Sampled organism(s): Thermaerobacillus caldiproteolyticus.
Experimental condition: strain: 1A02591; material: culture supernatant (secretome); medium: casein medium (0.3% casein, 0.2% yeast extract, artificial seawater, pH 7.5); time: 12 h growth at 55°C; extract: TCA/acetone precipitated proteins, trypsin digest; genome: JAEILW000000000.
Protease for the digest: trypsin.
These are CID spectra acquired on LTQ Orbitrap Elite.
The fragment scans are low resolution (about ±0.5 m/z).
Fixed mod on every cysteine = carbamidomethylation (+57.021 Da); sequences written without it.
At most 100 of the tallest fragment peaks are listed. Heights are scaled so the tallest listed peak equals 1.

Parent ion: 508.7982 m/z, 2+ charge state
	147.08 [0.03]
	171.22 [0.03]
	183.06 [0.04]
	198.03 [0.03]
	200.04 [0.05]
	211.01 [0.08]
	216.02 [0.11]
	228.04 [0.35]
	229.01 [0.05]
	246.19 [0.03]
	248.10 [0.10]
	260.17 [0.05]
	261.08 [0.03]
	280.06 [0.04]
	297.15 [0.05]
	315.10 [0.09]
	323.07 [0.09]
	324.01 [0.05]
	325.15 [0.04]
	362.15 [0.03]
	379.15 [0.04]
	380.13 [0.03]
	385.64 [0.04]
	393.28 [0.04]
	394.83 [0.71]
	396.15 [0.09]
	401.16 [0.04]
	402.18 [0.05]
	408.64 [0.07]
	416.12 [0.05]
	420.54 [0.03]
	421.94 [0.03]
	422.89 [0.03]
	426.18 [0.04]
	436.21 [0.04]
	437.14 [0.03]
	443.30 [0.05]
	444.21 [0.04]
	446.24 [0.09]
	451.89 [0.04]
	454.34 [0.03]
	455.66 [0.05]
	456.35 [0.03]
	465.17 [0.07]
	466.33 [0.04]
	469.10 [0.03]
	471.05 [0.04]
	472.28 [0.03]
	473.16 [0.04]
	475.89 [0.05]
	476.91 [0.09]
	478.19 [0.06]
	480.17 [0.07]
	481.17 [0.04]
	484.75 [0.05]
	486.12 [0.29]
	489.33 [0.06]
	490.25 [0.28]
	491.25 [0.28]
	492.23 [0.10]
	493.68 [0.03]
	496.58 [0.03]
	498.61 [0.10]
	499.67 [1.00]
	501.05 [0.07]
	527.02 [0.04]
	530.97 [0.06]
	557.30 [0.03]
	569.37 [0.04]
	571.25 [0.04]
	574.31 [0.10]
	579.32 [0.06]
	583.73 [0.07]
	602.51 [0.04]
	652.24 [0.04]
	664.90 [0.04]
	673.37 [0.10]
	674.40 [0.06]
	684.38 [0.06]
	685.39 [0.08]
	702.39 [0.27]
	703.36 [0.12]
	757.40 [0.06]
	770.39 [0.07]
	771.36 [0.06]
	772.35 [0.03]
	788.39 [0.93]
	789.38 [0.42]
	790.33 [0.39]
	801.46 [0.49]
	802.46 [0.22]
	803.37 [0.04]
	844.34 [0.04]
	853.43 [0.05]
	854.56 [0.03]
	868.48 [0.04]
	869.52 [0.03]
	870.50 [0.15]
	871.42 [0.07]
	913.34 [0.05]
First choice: SKVQQWIK
Assignment confidence: confident, 99%
Competing matches: none found
Modifications: none
Calculated mass: 1015.5815 Da
Explained intensity: 31%
Annotated peaks: y(1) = 147.08; b(2)-H2O = 198.03; b(2) = 216.02; y(2) = 260.17; b(3)-H2O = 297.15; b(3) = 315.10; b(4)-NH3 = 426.18; b(4) = 443.30; y(3) = 446.24; precursor-H2O++ = 499.67; y(4)-NH3 = 557.30; b(5) = 571.25; y(4) = 574.31; y(5) = 702.39; y(5) M+1 = 703.36; b(6) = 757.40; y(6) = 801.46; y(6) M+1 = 802.46; b(7)-NH3 = 853.43; b(7)-NH3 M+1 = 854.56; b(7) = 870.50; b(7) M+1 = 871.42